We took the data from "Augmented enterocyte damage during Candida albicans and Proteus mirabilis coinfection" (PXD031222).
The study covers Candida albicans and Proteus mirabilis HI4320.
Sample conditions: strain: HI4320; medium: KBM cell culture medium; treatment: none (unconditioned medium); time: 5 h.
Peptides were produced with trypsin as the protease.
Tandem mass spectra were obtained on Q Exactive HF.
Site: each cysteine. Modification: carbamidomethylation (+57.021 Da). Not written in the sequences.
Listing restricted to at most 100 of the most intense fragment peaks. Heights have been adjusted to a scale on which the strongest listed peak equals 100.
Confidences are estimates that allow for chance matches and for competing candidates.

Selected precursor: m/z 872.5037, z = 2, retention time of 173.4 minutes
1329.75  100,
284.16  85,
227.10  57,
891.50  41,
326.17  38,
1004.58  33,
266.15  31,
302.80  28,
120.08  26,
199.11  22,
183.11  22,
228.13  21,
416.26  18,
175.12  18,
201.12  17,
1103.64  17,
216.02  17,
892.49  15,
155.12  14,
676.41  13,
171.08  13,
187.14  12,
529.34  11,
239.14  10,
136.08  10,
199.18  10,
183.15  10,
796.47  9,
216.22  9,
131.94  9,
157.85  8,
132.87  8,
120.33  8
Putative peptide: LSTLPEVLSQFIQLR
Estimated probability: 0.99
Molecular formula: C80H134N20O23
Calculated mass: 1742.9931 Da
Explained intensity: 68%
Bonds covered: 9 of 14
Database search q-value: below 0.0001
Protein match: ATP synthase subunit delta (atpH, B4F0E4)
Species: Proteus mirabilis
Observed mass: 1742.993 Da
Assignments: {"1329.75": "y11+", "284.16": "b3-H2O+", "227.10": "PE internal", "891.50": "y7+", "326.17": "PEV internal", "1004.58": "y8+", "120.08": "Imm-F", "199.11": "PE-CO internal", "183.11": "b2-H2O+", "416.26": "y3+", "175.12": "y1+", "201.12": "b2+", "1103.64": "y9+", "676.41": "y5+", "529.34": "y4+"}